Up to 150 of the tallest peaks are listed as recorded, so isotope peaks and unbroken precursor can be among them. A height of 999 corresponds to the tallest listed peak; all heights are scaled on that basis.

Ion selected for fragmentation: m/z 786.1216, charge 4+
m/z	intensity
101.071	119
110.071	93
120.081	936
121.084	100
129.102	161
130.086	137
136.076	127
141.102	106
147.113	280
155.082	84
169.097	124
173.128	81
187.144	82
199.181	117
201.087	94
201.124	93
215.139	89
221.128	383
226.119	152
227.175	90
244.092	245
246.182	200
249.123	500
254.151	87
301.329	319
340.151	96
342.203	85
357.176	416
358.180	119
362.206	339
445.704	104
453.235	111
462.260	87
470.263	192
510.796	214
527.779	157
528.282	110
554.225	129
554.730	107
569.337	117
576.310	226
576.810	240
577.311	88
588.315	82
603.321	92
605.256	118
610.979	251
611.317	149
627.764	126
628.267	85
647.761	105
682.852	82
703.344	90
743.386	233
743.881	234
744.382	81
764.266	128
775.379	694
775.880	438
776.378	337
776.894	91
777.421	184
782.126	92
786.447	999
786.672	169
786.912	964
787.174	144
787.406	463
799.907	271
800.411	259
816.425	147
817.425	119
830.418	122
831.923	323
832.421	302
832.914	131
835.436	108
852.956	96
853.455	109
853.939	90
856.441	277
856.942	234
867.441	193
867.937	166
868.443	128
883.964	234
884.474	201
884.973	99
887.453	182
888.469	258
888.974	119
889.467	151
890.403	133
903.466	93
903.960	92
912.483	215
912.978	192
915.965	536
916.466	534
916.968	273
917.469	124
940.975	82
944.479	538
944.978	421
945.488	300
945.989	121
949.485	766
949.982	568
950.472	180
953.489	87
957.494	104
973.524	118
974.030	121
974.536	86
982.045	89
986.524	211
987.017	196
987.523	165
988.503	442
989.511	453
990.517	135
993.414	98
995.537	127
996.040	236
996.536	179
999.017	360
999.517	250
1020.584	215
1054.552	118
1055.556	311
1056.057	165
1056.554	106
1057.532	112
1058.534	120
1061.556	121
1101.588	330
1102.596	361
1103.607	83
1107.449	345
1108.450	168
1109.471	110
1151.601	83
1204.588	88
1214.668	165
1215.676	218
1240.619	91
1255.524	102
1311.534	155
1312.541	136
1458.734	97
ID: FGRELGDDCNFGPALGEVGEAM(ox)RELSEVK
Assignment confidence: highly likely
Mods: oxidation on M22; Molecular formula: C133H209N37O47S2; Mass error: +1.0 ppm; Residues whose order the peaks leave open: F1-L5, G6-D7, L15-L25, S26-E27
Assignments: y1 147.113 | y2 246.182 | y4 462.260 | y15(2+) 831.923 | y16(2+) 867.441 | y17(2+) 915.965 | y17(3+) 610.979 | y18(2+) 944.479 | b5 603.321 | b7 775.379 | b8 890.403 | b8(2+) 445.704 | b9 993.414 | b10 1107.449 | b10(2+) 554.225 | b11(2+) 627.764 | b12 1311.534 | y1-H2O 129.102 | y1-NH3 130.086 | y8-H2O 989.511 | y16-CH4SO(2+) 835.436 | y17-CH4SO(2+) 883.964 | y18-CH4SO(2+) 912.483 | b12-NH3(2+) 647.761 | GPA internal 226.119 | VGEA internal 357.176 | imm F 120.081 | imm F isotope 121.084 | VGEA internal isotope 358.180 | b10(2+) isotope 554.730 | y17(3+) isotope 611.317 | b11(2+) isotope 628.267 | b7 isotope 776.378 | y15(2+) isotope 832.421 | y16(2+) isotope 867.937 | y16(2+) 2nd isotope 868.443 | y17-CH4SO(2+) isotope 884.474 | y17-CH4SO(2+) 2nd isotope 884.973 | y18-CH4SO(2+) isotope 912.978 | y17(2+) isotope 916.466 | y17(2+) 2nd isotope 916.968 | y17(2+) 3rd isotope 917.469 | y18(2+) isotope 944.978 | y18(2+) 2nd isotope 945.488 | y18(2+) 3rd isotope 945.989 | y8-H2O isotope 990.517 | b10 isotope 1108.450 | b12 isotope 1312.541

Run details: The sample analysed here came from Mus musculus. Experimental condition: strain: C57BL/10J; extract: SDS lysate, MED FASP LysC and trypsin digest. The digesting enzyme was trypsin. Instrument: Q Exactive HF, HCD.